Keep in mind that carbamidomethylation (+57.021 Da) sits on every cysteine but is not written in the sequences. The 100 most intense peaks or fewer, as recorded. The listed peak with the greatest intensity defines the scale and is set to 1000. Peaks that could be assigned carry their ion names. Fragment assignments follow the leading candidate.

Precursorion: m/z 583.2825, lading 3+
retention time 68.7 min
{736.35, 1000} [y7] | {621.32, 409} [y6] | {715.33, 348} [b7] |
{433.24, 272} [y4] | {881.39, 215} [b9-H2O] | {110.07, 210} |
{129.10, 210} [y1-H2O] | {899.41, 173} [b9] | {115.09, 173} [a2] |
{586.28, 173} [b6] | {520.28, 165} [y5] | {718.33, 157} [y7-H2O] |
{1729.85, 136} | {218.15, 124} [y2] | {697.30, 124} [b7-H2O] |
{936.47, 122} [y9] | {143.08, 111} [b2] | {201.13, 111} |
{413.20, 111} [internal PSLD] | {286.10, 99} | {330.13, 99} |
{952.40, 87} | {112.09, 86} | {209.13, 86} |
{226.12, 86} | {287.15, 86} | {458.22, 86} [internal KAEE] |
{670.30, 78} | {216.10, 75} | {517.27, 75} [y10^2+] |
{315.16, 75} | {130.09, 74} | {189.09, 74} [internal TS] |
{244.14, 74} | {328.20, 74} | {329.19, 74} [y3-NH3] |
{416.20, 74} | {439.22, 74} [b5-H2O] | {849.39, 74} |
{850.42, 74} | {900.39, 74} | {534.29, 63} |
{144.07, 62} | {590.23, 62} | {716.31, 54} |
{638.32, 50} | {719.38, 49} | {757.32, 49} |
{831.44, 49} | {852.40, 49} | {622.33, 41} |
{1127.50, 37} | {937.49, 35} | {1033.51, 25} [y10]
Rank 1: AADKAEEPSLDTSSQAK, 99%
Mods: none
Monoisotopic mass: 1746.8272 Da
Precursor error: -0.9 ppm
Share of listed intensity explained: 64%
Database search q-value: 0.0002
Neutral mass: 1746.826 Da
Order taken from the database: D3-E6, S14-Q15, A16-K17

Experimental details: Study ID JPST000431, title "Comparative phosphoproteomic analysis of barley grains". Sample conditions: organism: Hordeum vulgare; material: seed embryo; extract: phosphopeptide enrichment (HAMMOC). Digest: trypsin. Run on TripleTOF 5600.